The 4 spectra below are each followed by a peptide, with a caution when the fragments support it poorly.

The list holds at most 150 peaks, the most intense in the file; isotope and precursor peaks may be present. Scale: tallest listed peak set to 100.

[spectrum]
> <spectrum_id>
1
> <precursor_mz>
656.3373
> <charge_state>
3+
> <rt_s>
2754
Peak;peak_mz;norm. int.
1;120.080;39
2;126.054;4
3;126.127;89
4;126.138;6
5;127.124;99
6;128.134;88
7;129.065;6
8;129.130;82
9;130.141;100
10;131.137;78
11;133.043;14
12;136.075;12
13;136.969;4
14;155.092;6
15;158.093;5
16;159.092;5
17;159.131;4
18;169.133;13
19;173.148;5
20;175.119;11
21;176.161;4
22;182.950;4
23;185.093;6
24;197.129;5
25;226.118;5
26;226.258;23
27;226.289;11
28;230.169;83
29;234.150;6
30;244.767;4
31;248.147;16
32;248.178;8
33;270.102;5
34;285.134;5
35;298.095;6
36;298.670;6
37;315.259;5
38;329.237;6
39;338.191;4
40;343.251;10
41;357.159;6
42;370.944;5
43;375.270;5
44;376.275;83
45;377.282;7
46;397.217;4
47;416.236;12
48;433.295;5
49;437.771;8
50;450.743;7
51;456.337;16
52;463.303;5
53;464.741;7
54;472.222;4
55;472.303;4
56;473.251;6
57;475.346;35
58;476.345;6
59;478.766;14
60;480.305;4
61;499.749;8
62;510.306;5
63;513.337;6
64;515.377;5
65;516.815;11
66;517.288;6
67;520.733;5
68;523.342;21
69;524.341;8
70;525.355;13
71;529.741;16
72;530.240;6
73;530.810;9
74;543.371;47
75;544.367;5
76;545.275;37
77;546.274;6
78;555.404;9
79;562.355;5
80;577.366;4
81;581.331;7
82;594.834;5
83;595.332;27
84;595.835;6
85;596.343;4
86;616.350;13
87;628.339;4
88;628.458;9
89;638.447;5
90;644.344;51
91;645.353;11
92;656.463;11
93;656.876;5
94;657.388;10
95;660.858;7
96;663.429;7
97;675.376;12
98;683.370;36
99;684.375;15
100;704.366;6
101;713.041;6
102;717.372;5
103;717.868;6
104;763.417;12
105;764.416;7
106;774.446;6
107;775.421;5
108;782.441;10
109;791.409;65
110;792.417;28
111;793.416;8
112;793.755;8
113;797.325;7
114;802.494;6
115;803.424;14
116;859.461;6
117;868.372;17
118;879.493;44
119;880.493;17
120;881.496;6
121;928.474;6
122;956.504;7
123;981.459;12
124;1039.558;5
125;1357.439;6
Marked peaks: y1 +K(tmt) = 376.275, y2 +F = 523.342, y3 +C(cam) = 683.370, y4 +V = 782.441, y5 +P = 879.493, b2 +(tmt)-AD = 416.236, b3 +E = 545.275, b4 +V = 644.344, b5 +F = 791.409, b6 +H = 928.474, b6^2 = 464.741, a4 = 616.350, a5 = 763.417, int. C(cam)PV = 357.159, immonium F = 120.080, immonium C(cam) = 133.043, tag ion = 230.169, reporter = 126.127, reporter = 127.124, reporter = 128.134, reporter = 129.130, reporter = 130.141, reporter = 131.137, y1+i = 377.282, y2+i = 524.341, b3+i = 546.274, b4+i = 645.353, y3+i = 684.375, a5+i = 764.416, b5+i = 792.417, b5+2i = 793.416, y5+i = 880.493, y5+2i = 881.496
Assignment: (tmt)-ADEVFHC(cam)PVC(cam)FK(tmt) - 0.98
Matched intensity: 61%; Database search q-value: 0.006; Source protein: Ras-responsive element-binding protein 1 (RREB1, Q92766)

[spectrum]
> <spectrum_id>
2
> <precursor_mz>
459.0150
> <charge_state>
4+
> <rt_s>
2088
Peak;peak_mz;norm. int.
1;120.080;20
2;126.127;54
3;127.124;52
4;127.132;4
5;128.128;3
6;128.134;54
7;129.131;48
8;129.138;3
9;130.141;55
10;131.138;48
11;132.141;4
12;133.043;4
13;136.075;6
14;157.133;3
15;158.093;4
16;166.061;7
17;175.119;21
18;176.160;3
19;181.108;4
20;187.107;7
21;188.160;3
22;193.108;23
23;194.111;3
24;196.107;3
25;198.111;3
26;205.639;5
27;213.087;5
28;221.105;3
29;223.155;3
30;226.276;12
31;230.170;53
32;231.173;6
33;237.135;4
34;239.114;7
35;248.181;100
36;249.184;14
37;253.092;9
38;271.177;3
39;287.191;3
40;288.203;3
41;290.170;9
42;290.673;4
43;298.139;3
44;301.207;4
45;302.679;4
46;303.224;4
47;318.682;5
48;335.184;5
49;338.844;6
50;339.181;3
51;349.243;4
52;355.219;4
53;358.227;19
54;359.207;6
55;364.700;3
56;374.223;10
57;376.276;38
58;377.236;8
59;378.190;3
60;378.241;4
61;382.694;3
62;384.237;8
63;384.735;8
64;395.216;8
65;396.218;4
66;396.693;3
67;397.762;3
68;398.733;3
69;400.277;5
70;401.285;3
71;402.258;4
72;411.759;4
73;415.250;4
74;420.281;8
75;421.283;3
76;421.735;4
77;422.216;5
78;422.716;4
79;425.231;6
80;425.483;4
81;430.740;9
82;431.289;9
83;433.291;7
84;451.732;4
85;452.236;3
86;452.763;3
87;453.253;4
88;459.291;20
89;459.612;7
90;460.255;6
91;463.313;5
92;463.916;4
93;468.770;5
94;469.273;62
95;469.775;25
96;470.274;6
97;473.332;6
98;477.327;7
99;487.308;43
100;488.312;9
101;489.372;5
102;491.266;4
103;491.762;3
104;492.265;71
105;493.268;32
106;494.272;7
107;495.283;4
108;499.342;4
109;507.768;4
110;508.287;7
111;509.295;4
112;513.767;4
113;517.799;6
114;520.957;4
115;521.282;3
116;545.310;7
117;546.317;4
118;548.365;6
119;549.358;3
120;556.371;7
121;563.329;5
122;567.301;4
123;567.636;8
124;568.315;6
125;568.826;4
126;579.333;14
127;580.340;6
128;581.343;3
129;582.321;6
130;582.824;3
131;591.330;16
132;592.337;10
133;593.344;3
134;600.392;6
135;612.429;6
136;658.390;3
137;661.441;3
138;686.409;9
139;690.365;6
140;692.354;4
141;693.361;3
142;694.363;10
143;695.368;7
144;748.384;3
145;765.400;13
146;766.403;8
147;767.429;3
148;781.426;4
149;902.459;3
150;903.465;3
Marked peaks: no ion series assigned
Assignment: none found

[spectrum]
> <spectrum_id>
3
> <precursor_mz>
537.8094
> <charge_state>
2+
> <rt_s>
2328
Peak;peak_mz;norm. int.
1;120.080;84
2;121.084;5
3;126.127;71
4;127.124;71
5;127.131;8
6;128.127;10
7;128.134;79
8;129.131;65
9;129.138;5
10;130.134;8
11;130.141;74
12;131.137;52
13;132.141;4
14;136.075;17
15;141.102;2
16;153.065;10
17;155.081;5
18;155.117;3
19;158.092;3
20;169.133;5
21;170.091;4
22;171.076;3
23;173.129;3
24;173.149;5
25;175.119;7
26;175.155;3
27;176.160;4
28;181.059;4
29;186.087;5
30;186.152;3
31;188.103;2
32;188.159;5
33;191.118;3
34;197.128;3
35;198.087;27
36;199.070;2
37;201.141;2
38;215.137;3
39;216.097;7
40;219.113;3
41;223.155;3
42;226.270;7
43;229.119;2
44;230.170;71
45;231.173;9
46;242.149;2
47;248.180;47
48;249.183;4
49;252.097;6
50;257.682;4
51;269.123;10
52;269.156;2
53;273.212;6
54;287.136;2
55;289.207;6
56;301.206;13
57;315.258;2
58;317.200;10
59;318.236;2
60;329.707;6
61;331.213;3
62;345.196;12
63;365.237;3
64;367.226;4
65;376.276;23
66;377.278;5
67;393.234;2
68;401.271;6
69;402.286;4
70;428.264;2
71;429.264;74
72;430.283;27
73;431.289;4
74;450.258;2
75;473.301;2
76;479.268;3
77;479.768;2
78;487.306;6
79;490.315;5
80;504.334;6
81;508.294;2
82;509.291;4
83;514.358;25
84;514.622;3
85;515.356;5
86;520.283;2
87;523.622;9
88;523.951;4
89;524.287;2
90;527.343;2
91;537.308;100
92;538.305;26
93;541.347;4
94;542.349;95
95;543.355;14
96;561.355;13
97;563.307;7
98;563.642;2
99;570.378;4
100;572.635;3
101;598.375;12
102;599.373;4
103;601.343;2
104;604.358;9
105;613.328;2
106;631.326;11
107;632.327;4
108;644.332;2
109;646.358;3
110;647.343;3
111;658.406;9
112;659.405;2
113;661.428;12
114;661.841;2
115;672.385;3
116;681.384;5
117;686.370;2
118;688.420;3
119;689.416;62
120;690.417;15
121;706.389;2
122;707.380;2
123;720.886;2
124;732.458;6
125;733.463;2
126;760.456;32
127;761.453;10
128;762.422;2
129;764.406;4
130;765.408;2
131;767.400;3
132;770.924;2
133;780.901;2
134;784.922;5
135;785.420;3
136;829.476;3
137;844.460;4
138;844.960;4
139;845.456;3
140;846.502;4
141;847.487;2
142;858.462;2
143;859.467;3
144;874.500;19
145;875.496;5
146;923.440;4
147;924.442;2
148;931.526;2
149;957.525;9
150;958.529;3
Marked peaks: no ion series assigned
Assignment: unknown

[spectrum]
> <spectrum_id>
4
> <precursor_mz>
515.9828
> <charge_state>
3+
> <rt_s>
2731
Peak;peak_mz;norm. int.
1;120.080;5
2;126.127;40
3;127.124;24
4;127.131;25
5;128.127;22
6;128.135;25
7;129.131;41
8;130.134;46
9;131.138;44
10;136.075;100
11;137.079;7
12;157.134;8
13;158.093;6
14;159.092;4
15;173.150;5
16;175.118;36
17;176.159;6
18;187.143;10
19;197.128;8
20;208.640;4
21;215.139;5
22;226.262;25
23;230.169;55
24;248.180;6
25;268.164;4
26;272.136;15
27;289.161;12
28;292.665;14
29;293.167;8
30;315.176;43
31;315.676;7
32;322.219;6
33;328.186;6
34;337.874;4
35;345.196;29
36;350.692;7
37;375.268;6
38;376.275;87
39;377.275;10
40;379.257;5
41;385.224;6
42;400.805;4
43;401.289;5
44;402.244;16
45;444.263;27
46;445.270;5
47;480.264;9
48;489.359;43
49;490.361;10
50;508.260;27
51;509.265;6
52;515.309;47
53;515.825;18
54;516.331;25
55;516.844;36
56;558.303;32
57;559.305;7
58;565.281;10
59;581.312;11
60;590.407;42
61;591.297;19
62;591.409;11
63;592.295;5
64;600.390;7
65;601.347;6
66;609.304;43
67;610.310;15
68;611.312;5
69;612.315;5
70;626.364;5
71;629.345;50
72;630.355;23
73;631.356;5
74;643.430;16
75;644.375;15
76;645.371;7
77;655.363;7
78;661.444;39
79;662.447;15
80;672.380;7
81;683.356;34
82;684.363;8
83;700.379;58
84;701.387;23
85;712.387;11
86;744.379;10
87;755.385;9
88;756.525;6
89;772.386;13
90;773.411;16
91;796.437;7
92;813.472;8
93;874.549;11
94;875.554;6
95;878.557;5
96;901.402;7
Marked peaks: no ion series assigned
Assignment: no reliable match

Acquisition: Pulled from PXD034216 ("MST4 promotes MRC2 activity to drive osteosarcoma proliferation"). The sample comes from Homo sapiens. Sample conditions: strain: SaOS-2; material: osteosarcoma cells; tmt mix: MST4 overexpression and empty vector control, three replicates each. The protease here was trypsin. Acquisition details: instrument Orbitrap Fusion, fragmentation HCD.